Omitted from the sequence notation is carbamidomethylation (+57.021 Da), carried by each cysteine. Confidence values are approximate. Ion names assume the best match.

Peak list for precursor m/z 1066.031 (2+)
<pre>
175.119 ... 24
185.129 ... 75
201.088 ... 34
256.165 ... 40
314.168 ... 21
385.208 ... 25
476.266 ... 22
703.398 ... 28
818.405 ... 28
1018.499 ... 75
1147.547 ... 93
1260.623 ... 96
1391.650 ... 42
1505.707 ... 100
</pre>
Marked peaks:
  175.119 y(1) +R
  476.266 y(4) +GLM
  703.398 y(6) +VQ
  1018.499 y(9) +AED
  1147.547 y(10) +E
  1260.623 y(11) +L
  1391.650 y(12) +M
  1505.707 y(13) +N
  185.129 b(2) +AL
  256.165 b(3) +A
  385.208 b(4) +E
  201.088 AE internal
  314.168 LAE internal
Top hit: ALAELQNMLEAEDVQGLMR
Assignment confidence: 99%
Monoisotopic mass: 2130.0449 Da
Explained intensity: 96%
Neutral mass: 2130.047 Da
Residues the ladder does not order: A1-L2, L5-Q6, A11-D13, V14-Q15, G16-M18

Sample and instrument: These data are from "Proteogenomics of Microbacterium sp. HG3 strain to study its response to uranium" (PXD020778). Organism: Microbacterium sp. Conditions of this sample: strain: HG3. Digestion was done with trypsin. Instrument of acquisition: Q Exactive HF.